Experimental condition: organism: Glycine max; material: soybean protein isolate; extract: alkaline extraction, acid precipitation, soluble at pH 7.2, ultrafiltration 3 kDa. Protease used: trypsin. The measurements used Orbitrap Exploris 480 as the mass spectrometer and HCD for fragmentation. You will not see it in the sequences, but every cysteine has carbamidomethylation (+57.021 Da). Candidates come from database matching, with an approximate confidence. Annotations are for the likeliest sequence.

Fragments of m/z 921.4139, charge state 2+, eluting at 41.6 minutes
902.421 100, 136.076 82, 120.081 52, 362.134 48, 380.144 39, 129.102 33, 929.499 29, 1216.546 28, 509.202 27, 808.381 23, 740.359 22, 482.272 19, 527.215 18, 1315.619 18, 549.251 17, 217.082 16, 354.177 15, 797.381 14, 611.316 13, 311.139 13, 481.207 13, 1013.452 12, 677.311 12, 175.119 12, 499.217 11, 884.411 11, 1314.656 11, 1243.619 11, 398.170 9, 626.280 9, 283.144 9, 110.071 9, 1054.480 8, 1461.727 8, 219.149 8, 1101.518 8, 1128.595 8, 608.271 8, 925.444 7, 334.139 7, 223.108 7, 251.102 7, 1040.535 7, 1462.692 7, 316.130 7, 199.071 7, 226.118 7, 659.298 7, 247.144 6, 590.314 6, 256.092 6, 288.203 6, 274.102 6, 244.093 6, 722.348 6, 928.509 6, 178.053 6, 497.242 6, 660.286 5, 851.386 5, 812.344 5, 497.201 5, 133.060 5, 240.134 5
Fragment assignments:
* 549.251 = y5
* 677.311 = y6 +Q
* 902.421 = y8 +PQ
* 1101.518 = y10 +AQ
* 1216.546 = y11 +D
* 1315.619 = y12 +V
* 1462.692 = y13 +F
* 217.082 = b2 +ES
* 380.144 = b3 +Y
* 527.215 = b4 +F
* 626.280 = b5 +V
* 812.344 = b7 +DA
* 274.102 = y3-H2O
* 659.298 = y6-H2O
* 660.286 = y6-NH3
* 884.411 = y8-H2O
* 1013.452 = y9-NH3
* 199.071 = b2-H2O
* 362.134 = b3-H2O
* 509.202 = b4-H2O
* 608.271 = b5-H2O
* 499.217 = a4
* 219.149 = int. FV-CO
* 223.108 = int. SY-CO
* 226.118 = int. QP
* 247.144 = int. FV
* 251.102 = int. SY
* 283.144 = int. YF-CO
* 311.139 = int. YF
* 354.177 = int. QPQ
* 398.170 = int. SYF
* 482.272 = int. PQQK
* 497.242 = int. SYFV
* 611.316 = int. PQQKE
* 740.359 = int. PQQKEE
* 120.081 = imm(F)
* 136.076 = imm(Y)
Candidate peptides: {"ESYFVDAQPQQKEEGS": "confident"}
Elemental formula: C79H116N20O31
Theoretical neutral mass: 1840.8115 Da
Matched intensity: 72%
Backbone bonds with an ion: 9 of 15
Stretches of unproven order: E1-S2, P9-Q10, K12-S16